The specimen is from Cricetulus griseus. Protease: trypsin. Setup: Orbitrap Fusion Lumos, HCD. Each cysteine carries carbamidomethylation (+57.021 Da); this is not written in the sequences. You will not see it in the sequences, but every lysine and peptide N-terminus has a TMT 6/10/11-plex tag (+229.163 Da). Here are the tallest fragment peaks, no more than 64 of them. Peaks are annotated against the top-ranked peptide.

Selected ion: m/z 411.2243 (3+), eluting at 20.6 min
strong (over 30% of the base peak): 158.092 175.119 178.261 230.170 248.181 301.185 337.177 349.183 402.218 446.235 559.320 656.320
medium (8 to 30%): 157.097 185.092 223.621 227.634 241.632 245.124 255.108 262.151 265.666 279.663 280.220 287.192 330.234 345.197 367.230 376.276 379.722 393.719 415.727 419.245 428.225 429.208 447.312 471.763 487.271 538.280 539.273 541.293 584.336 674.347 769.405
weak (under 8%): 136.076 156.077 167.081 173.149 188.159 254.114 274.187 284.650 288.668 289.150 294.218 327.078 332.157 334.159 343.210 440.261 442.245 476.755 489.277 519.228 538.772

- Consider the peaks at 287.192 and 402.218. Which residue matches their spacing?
  Difference 115.026, in line with aspartate (D) (residue mass 115.027).

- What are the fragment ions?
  {"int. PS-CO": 157.097, "y1-NH3": 158.092, "int. PS-H2O": 167.081, "y1": 175.119, "int. PS": 185.092, "y4++": 223.621, "intact tag": 230.170, "y2-NH3": 245.124, "y2": 262.151, "b3++": 279.663, "b1": 287.192, "y3-NH3": 332.157, "b4++": 337.177, "y3": 349.183, "b5++": 393.719, "b2": 402.218, "y7++": 415.727, "y4-H2O": 428.225, "y4-NH3": 429.208, "b6++": 442.245, "y4": 446.235, "b7-H2O++": 476.755, "b3-NH3": 541.293, "y5": 559.320, "b4-NH3": 656.320, "y6": 674.347, "b5-NH3": 769.405}

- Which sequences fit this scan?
  GDRDLPSSR (99%)

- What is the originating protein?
  RNA-binding protein 15 (Rbm15, A0A8C2L987), residues 627 to 635 (other genes whose proteins hold it: 1).

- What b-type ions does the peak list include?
  b1, b2, b3, b4, b5 and b6.

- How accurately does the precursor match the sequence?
  The calculated m/z equals 411.2246; accordingly, the error equals -0.7 ppm.